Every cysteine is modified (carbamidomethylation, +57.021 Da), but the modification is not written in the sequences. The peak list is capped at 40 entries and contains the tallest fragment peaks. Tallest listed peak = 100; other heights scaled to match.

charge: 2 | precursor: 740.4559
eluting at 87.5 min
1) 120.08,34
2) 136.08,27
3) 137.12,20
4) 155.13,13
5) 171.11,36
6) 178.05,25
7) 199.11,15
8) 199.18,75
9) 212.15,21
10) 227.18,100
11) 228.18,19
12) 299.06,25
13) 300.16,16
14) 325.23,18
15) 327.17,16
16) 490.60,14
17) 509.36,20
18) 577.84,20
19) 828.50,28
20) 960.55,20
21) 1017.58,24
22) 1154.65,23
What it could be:
1. LLVPTQYVGAIIGK(+8) - 0.99
Modifications: a heavy SILAC label on K14 | Precursor error: +1.4 ppm | Share of listed intensity explained: 71% | Backbone bonds with an ion: 7 of 13 | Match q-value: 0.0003 | Precursor neutral mass: 1478.897 Da
Fragment assignments: 136.08 [Y immonium], 137.12 [y1-H2O], 155.13 [y1], 171.11 [internal IG], 199.11 [internal PT], 199.18 [a2], 212.15 [y2], 227.18 [b2], 325.23 [y3], 327.17 [internal PTQ], 509.36 [y5], 577.84 [y11 2+], 828.50 [y8], 1154.65 [y11]

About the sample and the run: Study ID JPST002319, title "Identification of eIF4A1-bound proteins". The sample is from Homo sapiens. Conditions of this sample: strain: HEK293; material: cells; extract: streptavidin pulldown; silac mix: light naive cells vs heavy SBP-tagged eIF4A1-expressing cells. Peptides were produced with trypsin as the protease. The instrument was Q Exactive.